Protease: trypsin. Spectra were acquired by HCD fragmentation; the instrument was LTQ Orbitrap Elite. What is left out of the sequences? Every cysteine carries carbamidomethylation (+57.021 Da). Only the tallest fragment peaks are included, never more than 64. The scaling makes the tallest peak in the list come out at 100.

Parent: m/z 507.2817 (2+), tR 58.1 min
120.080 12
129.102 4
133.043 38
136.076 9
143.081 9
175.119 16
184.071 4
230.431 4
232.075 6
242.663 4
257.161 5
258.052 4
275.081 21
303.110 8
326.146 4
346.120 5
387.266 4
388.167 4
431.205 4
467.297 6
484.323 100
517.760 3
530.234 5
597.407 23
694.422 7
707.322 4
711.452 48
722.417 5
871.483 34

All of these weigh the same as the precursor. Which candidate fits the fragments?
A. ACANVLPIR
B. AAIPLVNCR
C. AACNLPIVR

Candidate C. b and y ion matches: 5 for A, 3 for B and 10 for C.

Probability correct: 99%
Labelled peaks: 133.04 = Imm-C(cam), 143.08 = b2, 175.12 = y1, 232.08 = int(AC), 242.66 = y4 2+, 257.16 = y2-NH3, 275.08 = int(CN), 303.11 = b3, 387.27 = y3, 388.17 = int(CNL), 467.30 = y4-NH3, 484.32 = y4, 530.23 = b5, 597.41 = y5, 694.42 = y6-NH3, 711.45 = y6, 871.48 = y7